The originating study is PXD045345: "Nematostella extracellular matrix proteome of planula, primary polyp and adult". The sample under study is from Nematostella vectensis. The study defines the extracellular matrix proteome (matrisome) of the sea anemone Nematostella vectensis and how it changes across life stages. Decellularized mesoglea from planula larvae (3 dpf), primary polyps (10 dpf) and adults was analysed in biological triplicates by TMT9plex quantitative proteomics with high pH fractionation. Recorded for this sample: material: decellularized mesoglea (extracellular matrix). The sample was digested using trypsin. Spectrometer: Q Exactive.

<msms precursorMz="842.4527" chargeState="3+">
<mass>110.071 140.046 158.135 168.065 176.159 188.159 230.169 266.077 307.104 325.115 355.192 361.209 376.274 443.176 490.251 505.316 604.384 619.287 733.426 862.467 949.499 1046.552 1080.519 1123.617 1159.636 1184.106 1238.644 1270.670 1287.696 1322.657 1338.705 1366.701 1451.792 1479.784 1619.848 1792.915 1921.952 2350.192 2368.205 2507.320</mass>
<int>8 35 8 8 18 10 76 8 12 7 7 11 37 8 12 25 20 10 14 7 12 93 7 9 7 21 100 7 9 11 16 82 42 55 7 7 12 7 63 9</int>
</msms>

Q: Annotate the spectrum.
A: 376.274 [y1 +K(tmt)], 505.316 [y2 +E], 604.384 [y3 +V], 733.426 [y4 +E], 862.467 [y5 +E], 949.499 [y6 +S], 1046.552 [y7 +P], 1159.636 [y8 +L], 1287.696 [y9 +Q], 361.209 [b1 +(tmt)-M], 490.251 [b2 +E], 619.287 [b3 +E], 1123.617 [b5 +FK(tmt)], 1238.644 [b6 +D], 1366.701 [b7 +Q], 1479.784 [b8 +L], 1792.915 [b11 +PSE], 1921.952 [b12 +E], 1270.670 [y9-NH3], 1338.705 [a7], 1451.792 [a8], 443.176 [internal PSEE], 230.169 [cleaved tag]

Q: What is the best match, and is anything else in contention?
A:
* (tmt)-MEEFK(tmt)DQLPSEEVEK(tmt) | almost certain

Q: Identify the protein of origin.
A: Stress-70 protein, mitochondrial (NEMVEDRAFT_v1g86017, A7RLN7), residues 555 to 569.

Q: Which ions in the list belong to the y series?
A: y1, y2, y3, y4, y5, y6, y7, y8 and y9.